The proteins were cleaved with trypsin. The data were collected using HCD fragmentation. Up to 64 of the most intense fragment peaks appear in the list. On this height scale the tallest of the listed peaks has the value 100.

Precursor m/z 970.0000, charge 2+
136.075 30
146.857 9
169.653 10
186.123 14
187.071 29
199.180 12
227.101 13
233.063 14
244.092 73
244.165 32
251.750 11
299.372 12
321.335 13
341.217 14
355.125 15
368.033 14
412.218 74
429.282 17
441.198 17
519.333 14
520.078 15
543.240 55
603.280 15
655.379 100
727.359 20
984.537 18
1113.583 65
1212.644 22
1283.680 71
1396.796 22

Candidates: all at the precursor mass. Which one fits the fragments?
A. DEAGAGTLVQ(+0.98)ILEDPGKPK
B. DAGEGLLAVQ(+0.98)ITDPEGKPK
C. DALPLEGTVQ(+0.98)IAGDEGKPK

B.

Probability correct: 99%
Annotation:
186.123: int(GK)
187.071: b2
227.101: int(PE)
244.092: b3
244.165: y2
355.125: b4-18
412.218: int(PEGK)
429.282: y4
543.240: b6
655.379: y6
727.359: b8
984.537: y9
1113.583: y10
1212.644: y11
1283.680: y12